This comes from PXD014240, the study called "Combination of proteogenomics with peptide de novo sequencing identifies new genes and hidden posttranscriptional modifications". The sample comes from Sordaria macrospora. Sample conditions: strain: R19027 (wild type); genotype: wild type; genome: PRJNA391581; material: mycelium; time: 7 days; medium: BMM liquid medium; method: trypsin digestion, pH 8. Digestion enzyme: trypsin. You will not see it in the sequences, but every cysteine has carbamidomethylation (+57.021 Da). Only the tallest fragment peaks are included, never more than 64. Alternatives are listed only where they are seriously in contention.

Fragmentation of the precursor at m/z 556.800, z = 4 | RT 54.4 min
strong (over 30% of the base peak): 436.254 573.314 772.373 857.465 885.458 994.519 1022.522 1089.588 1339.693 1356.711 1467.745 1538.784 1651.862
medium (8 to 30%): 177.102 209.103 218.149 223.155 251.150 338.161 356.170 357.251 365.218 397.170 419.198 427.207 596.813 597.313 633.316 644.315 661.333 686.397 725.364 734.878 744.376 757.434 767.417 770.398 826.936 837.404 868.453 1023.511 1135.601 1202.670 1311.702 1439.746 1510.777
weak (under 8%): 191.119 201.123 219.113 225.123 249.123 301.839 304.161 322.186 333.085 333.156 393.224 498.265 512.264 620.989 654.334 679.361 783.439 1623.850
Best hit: FDRPQQLHIGFQALHAFAK - 99%
Formula: C104H154N30O25
Explained intensity: 77%
Cleavages seen: 13 of 18
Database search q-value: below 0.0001
Protein: Ubiquitin-activating enzyme E1 1 (SMACR_01774, A0A8S9A3E3)
Protein's organism: Sordaria macrospora
Measured neutral mass: 2223.171 Da
Order not shown by the fragments: F1-Q5, A18-K19
Matched peaks:
191.119 int(AF-CO)
201.123 y2-NH3
209.103 int(HA)
218.149 y2
219.113 int(AF)
223.155 int(LH-CO)
251.150 int(LH)
322.186 int(ALH)
333.156 int(GFQ)
356.170 int(HAF)
365.218 y3
393.224 int(ALHA)
427.207 int(HAFA)
436.254 y4
573.314 y5
596.813 b10^2
644.315 b5
686.397 y6
744.376 a6
757.434 y7
772.373 b6
857.465 a7
885.458 b7
994.519 a8
1022.522 b8
1089.588 y10
1135.601 b9
1202.670 y11
1311.702 a11
1339.693 b11
1439.746 a12
1467.745 b12
1538.784 b13
1651.862 b14